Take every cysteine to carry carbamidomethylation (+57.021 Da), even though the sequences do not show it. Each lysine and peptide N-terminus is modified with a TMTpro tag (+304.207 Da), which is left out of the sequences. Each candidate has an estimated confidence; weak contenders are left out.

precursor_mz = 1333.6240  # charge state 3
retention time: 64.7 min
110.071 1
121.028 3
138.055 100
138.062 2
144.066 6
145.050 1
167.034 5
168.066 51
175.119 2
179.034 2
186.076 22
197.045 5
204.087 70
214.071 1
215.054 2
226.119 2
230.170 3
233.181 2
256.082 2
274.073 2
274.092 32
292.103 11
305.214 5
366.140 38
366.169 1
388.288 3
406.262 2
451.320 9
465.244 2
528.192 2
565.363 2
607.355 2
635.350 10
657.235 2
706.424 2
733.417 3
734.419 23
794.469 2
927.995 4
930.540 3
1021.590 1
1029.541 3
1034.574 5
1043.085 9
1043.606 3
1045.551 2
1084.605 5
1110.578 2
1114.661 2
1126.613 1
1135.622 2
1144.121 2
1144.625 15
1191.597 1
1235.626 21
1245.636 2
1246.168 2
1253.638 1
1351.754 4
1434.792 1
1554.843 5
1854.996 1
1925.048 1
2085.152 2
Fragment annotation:
HexNAc fragment oxonium	138.055
HexNAc oxonium	204.087
HexNAc-2H2O oxonium	168.066
HexHexNAc oxonium	366.140
NeuAc-H2O oxonium	274.092
b4	734.419
HexNAc-H2O oxonium	186.076
Y1++	1144.625
NeuAc oxonium	292.103
b3	635.350
y1	451.320
Y0++	1043.085
HexNAc fragment oxonium	144.066
whole tag	305.214
y9	1351.754
b6	930.540
Y2++	1246.168
a4	706.424
HexHexNAcNeuAc oxonium	657.235
y2	565.363
a3	607.355
b1	465.244
Y0	2085.152
Hex2HexNAc oxonium	528.192
b8	1114.661
Interpretation: CGLVPVLAENYN(+1913.68)K
Chance of being right: 0.90
Lower-ranked matches: -
Mass error: +3.6 ppm
Intensity explained: 79%
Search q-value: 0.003
Protein match: Serotransferrin (TF, P02787)
Location: 421-433
Protein's organism: Homo sapiens
Neutral mass: 3997.850 Da
Order not fixed by the main ion series: G2-L3, P5-V6, L7-A8, E9-Y11

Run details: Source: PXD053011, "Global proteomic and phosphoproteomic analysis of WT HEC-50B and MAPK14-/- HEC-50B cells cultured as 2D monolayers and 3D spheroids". The sample was sourced from Homo sapiens. Digested with trypsin. Fragmentation by HCD; spectra measured on Orbitrap Exploris 480.